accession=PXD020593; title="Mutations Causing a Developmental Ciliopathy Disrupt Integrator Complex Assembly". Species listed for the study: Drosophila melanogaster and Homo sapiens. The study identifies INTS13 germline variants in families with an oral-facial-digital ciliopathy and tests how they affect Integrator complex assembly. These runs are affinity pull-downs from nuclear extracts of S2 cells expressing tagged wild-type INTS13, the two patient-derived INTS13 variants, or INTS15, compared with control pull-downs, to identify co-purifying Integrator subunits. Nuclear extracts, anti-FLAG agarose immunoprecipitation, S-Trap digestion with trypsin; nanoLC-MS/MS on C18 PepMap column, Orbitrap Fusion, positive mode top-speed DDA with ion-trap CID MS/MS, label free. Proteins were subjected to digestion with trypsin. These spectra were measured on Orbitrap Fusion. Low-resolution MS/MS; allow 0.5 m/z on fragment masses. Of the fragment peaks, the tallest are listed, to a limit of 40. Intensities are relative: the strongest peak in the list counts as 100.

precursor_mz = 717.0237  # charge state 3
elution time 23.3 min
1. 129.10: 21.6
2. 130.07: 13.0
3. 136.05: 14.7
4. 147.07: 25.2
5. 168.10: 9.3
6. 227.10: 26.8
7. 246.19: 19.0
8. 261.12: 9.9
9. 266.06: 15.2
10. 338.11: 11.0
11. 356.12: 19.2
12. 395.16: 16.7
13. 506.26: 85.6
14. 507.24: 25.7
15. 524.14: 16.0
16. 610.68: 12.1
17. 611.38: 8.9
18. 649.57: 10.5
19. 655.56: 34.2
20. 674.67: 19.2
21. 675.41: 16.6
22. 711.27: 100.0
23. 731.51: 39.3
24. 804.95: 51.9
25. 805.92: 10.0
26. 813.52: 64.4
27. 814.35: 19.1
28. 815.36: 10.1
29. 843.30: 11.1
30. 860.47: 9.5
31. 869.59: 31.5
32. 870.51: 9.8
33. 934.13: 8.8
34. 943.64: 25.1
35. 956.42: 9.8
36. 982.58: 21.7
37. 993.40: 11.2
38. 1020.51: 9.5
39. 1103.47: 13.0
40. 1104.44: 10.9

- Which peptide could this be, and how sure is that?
  QGPEEFIQSNIREDPYVK, 99%

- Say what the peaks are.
  129.10 -> y1-H2O, 136.05 -> immonium Y, 147.07 -> y1, 168.10 -> b2-H2O, 246.19 -> y2, 266.06 -> b3-NH3, 395.16 -> b4-NH3, 506.26 -> y4, 507.24 -> y4 isotope, 524.14 -> b5-NH3, 610.68 -> y10^2+, 655.56 -> y16^3+, 674.67 -> y11^2+ or y17^3+, 711.27 -> p-H2O^3+, 731.51 -> y12^2+, 804.95 -> y13^2+, 813.52 -> b14-H2O^2+, 860.47 -> y14-H2O^2+, 869.59 -> y14^2+, 934.13 -> y15^2+, 943.64 -> b16-H2O^2+, 982.58 -> y16^2+

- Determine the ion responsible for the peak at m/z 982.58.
  m/z 982.58 is identified as y16^2+, representing the last 16 residues (PEEFIQSNIREDPYVK), charge 2+.

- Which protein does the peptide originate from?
  FI01414p (Mtr3, Q9VW53, Drosophila melanogaster), residues 307 to 324.